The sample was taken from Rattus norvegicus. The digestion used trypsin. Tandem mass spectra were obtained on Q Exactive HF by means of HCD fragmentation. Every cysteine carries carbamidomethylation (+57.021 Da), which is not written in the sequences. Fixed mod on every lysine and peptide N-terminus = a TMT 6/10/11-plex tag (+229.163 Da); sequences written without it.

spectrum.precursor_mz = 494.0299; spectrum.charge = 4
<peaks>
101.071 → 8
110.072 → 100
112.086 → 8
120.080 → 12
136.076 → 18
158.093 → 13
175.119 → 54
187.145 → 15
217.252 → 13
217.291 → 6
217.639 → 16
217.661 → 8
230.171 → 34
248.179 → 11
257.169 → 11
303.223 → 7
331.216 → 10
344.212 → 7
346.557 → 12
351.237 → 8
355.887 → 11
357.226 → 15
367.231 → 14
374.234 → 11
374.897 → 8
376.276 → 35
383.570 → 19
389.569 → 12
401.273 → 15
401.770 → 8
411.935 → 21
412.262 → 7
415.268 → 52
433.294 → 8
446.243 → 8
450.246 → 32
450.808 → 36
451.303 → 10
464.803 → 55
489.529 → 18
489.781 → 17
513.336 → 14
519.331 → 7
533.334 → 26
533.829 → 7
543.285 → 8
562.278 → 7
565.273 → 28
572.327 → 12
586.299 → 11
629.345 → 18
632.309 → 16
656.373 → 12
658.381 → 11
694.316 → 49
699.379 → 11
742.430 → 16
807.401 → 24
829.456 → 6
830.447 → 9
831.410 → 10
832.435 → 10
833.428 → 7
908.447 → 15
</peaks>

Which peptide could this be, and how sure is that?
KNQVHTLEDFQR
Confidence: 99%

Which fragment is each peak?
imm Q 101.071 | imm H 110.072 | imm R-NH3 112.086 | imm F 120.080 | y1-NH3 158.093 | y1 175.119 | tag ion 230.171 | b2++ 351.237 | b5+++ 355.887 | b6+++ 389.569 | b3++ 415.268 | y3 450.246 | b4++ 464.803 | precursor-H2O++++ 489.529 | precursor-H2O++++ isotope 489.781 | b5++ 533.334 | y4 565.273 | y5 694.316 | y6 807.401 | y7 908.447

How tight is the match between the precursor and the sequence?
That is an error of +0.5 ppm, since the calculated m/z is 494.0297.